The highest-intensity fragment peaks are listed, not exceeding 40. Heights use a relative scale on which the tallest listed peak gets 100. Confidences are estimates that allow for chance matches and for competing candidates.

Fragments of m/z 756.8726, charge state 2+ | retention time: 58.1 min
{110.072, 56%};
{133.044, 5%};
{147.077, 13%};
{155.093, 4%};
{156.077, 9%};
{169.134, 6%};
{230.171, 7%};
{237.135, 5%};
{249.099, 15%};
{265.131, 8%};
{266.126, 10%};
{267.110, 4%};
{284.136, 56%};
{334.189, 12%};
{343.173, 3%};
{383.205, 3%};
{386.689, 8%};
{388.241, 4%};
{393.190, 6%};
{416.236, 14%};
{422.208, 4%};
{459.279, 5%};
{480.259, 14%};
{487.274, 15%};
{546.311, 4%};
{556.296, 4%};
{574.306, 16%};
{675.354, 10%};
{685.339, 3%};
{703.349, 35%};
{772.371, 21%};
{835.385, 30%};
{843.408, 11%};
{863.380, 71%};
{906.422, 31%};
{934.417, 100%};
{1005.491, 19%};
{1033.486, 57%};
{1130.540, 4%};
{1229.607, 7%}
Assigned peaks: 147.077 y1 +Q | 284.136 y2 +H | 383.205 y3 +V | 480.259 y4 +P | 416.236 b2 +(tmt)-GE | 487.274 b3 +A | 574.306 b4 +S | 703.349 b5 +E | 863.380 b6 +C(cam) | 934.417 b7 +A | 1033.486 b8 +V | 1130.540 b9 +P | 1229.607 b10 +V | 266.126 y2-H2O | 267.110 y2-NH3 | 556.296 b4-H2O | 685.339 b5-H2O | 388.241 a2 | 459.279 a3 | 546.311 a4 | 675.354 a5 | 835.385 a6 | 906.422 a7 | 1005.491 a8 | 237.135 int. VH | 334.189 int. PVH | 110.072 imm(H) | 133.044 imm(C(cam)) | 230.171 tag ion
Ranked matches:
1) (tmt)-GEASEC(cam)AVPVHQ: 99%
Molecular formula: C60[13C]4H102N17[15N]O22S | Monoisotopic mass: 1511.7241 Da | Precursor error: +4.3 ppm | Backbone bonds with an ion: 10 of 11 | Source protein: Molybdenum cofactor synthesis domain protein (Dhaf_1403, B8FNT4) | Residues: 155-166 | Species: Desulfitobacterium hafniense | Order not fixed by the main ion series: G1-E2

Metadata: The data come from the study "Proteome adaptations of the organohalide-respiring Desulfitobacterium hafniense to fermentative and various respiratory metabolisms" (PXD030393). Material from Desulfitobacterium hafniense DCB-2 was analysed. Experimental condition: strain: DCB-2; material: cells; extract: OFF-Gel peptide fraction; fraction: 02. Proteolysis: trypsin. How were the spectra acquired? On Orbitrap Fusion Lumos, using HCD.